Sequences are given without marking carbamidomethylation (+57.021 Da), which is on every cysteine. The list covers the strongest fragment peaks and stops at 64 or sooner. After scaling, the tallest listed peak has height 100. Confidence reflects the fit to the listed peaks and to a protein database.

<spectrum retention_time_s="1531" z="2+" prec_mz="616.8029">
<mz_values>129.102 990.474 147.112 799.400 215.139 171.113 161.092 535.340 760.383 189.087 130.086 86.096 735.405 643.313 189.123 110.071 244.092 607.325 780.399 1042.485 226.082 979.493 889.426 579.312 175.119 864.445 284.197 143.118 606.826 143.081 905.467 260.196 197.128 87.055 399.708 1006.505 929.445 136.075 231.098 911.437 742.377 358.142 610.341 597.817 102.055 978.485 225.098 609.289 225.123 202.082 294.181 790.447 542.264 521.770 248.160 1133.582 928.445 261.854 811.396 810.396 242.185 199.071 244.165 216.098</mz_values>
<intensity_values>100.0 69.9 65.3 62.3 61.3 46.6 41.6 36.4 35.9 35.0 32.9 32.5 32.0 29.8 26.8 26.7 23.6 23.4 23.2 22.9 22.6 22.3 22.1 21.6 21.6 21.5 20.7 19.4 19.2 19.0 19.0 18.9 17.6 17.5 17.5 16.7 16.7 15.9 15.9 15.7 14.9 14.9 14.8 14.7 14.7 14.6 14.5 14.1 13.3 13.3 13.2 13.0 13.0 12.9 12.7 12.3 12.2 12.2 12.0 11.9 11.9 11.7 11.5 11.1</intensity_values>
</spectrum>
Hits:
1. EITENEQELK: very high
PTMs: none
Chemical formula: C51H85N13O22
Theoretical neutral mass: 1231.5932 Da
Matched intensity: 34%
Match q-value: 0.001
Measured neutral mass: 1231.591 Da
Labelled peaks:
86.10,imm(L/I)
87.06,imm(N)
102.06,a1
129.10,y1-H2O
130.09,y1-NH3
147.11,y1
215.14,a2
225.12,b2-H2O
242.19,y2-H2O
260.20,y2
742.38,y6-H2O
760.38,y6
889.43,y7
990.47,y8
Looks chimeric with: TSNEGVTM[Oxidation]TFK, 2+, precursor 615.79. Ions: b2 189.09, y2 294.18, y4 542.26, y5 643.31, y7 799.40, y8 928.45, y9 1042.49

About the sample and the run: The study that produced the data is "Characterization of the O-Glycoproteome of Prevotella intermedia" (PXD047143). Taxon: Prevotella intermedia ATCC 25611 = DSM 20706. Experimental condition: strain: ATCC 25611. Protease: trypsin. The mass spectrometer used for acquisition was Orbitrap Fusion Lumos.